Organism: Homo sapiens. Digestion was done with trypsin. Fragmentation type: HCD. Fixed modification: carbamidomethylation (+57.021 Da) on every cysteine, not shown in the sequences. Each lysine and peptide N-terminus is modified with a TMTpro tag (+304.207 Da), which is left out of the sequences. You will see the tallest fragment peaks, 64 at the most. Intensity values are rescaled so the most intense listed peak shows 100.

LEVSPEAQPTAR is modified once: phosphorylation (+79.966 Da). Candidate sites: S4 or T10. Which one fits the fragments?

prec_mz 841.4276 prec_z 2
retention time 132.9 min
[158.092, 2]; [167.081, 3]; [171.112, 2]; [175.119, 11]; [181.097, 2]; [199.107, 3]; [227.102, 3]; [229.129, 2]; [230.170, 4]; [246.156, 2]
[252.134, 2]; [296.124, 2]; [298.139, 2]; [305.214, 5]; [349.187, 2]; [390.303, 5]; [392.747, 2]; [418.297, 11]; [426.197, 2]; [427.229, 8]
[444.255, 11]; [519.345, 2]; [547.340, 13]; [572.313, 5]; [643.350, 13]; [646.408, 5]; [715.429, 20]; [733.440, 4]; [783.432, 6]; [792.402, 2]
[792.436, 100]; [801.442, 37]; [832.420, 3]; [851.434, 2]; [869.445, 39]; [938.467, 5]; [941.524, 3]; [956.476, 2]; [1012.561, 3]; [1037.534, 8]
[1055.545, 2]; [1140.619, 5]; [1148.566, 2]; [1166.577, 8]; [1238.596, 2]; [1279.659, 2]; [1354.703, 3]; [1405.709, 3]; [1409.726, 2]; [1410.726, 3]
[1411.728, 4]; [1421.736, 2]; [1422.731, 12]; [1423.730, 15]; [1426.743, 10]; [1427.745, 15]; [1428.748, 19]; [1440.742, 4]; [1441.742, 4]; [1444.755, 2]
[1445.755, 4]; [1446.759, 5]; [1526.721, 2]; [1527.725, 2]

The evidence from y4 at 444.255, y6 at 643.350 and y8 at 869.445 fits S4 and not T10. Localized to S4: LEVS[Phospho]PEAQPTAR.

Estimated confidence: confident, 99%
What each peak is:
ion	m/z
y1	175.119
y2	246.156
y4	444.255
y5	572.313
y6	643.350
y8	869.445
b1	418.297
b2	547.340
b3	646.408
b8	1238.596
y1-NH3	158.092
y2-NH3	229.129
y4-NH3	427.229
y8-H2O	851.434
y9-H3PO4	938.467
y10-H3PO4	1037.534
y11-H3PO4	1166.577
b4-H3PO4	715.429
b6-H3PO4	941.524
b7-H3PO4	1012.561
b8-H3PO4	1140.619
a1	390.303
a2	519.345
precursor-H3PO4 2+	792.436
precursor-H2O 2+	832.420
int. PT-CO	171.112
int. PT-H2O	181.097
int. PT	199.107
int. PE	227.102
int. PEA	298.139
int. PEAQ	426.197
cleaved tag	305.214